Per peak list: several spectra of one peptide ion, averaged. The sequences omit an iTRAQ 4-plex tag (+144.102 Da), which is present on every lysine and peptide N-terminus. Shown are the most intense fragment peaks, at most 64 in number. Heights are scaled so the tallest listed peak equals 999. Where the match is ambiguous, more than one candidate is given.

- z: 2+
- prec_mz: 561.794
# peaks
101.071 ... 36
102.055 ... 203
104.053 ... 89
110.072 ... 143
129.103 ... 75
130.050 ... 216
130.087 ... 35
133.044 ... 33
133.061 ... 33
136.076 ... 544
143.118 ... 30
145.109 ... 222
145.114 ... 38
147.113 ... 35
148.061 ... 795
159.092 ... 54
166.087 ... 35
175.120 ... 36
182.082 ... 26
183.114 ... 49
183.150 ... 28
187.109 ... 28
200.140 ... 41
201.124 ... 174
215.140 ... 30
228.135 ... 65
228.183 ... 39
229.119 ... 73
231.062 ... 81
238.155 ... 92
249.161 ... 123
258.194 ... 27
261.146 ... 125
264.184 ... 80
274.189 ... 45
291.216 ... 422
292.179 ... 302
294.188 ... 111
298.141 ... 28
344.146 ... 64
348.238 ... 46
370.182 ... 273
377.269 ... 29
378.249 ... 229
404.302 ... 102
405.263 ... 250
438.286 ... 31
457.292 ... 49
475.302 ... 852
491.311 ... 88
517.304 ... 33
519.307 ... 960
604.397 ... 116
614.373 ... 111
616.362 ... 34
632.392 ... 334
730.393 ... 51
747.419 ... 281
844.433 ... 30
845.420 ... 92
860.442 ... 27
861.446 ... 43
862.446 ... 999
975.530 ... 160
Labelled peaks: imm(E) at 102.06, y1-H2O at 130.05, whole tag at 145.11, y1 at 148.06, int LN-CO at 200.14, int ID-CO at 201.12, int LN at 228.14, int ID at 229.12, int DD at 231.06, y2 at 261.15, a1 at 264.18, b1 at 292.18, int IDD at 344.15, a2 at 377.27, b2 at 405.26, a3 at 491.31, b3 at 519.31, a4 at 604.40, b4 at 632.39, b5-NH3 at 730.39, b5 at 747.42, b6-H2O at 844.43, b6-NH3 at 845.42, b6 at 862.45, b7 at 975.53
Candidate: FLNIDDIE
Match probability: 99%
Runners-up: nothing close
Molecular formula: C48[13C]3H79N10[15N]O17 | Monoisotopic mass: 1121.5726 Da | Intensity explained: 59% | Bond coverage: 7 of 7 | Residues the ladder does not order: none

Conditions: The sample was taken from Plasmodium falciparum. Method used for fragmentation: HCD.